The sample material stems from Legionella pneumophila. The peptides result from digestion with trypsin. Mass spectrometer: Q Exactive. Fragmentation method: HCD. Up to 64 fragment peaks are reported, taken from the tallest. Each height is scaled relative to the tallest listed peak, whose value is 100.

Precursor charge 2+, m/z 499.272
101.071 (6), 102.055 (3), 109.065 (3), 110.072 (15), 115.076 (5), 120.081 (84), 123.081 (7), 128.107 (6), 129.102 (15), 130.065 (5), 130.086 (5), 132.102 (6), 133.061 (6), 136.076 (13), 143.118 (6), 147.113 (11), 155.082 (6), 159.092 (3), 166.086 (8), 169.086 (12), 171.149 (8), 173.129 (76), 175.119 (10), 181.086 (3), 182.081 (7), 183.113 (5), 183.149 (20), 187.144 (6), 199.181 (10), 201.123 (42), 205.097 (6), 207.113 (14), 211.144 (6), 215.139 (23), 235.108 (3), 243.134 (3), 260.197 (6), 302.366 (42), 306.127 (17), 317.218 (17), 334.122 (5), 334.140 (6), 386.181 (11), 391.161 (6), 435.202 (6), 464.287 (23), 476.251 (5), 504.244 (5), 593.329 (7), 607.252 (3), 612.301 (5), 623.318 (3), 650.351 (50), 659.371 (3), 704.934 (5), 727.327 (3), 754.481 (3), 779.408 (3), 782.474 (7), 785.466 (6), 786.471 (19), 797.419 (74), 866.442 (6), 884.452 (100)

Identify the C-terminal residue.
K, that is, lysine.

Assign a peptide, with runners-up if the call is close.
- ISFGEFGLK | confident, 99%

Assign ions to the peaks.
* 102.06 = imm E
* 120.08 = imm F
* 129.10 = y1-H2O
* 130.09 = y1-NH3
* 147.11 = y1
* 173.13 = a2
* 183.11 = b2-H2O
* 201.12 = b2
* 205.10 = int. FG
* 207.11 = int. SF-CO
* 235.11 = int. SF
* 260.20 = y2
* 317.22 = y3
* 334.14 = int. FGE
* 391.16 = int. GEFG
* 464.29 = y4
* 593.33 = y5
* 650.35 = y6
* 779.41 = y7-H2O
* 797.42 = y7
* 866.44 = y8-H2O
* 884.45 = y8

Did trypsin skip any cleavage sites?
Zero.

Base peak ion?
The ion y8 accounts for m/z 884.452: the last 8 residues (SFGEFGLK), charge 1+.